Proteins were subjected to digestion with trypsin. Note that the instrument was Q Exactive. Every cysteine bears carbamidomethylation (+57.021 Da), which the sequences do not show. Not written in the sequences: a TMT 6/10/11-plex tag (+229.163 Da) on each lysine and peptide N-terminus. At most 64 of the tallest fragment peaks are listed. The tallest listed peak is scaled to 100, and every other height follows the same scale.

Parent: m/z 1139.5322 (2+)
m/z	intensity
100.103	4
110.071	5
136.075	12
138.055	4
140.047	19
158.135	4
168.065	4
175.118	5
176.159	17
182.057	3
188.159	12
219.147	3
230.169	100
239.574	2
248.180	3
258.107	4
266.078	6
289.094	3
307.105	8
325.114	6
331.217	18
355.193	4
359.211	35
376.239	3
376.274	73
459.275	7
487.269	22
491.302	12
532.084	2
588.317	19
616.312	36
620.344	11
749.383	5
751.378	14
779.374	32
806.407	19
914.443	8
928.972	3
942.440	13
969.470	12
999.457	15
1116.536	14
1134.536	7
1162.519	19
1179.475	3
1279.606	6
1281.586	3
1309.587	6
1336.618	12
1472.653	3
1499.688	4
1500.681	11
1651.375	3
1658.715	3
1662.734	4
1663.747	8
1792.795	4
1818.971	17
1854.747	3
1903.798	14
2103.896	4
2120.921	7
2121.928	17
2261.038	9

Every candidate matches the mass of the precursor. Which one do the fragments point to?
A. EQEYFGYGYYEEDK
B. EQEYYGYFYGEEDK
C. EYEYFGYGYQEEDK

The answer is B, EQEYYGYFYGEEDK. Series b and y, matched ions: 11 for A, 21 for B and 6 for C.

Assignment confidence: very high, 99%
Peak assignments: 136.075 = immonium Y, 230.169 = intact tag, 258.107 = QE internal, 331.217 = a1, 359.211 = b1, 376.274 = y1, 459.275 = a2, 487.269 = b2, 491.302 = y2, 588.317 = a3, 616.312 = b3, 620.344 = y3, 749.383 = y4, 751.378 = a4, 779.374 = b4, 806.407 = y5, 914.443 = a5, 942.440 = b5, 969.470 = y6, 999.457 = b6, 1116.536 = y7, 1162.519 = b7, 1279.606 = y8, 1281.586 = a8, 1309.587 = b8, 1336.618 = y9, 1472.653 = b9, 1499.688 = y10, 1658.715 = b11, 1662.734 = y11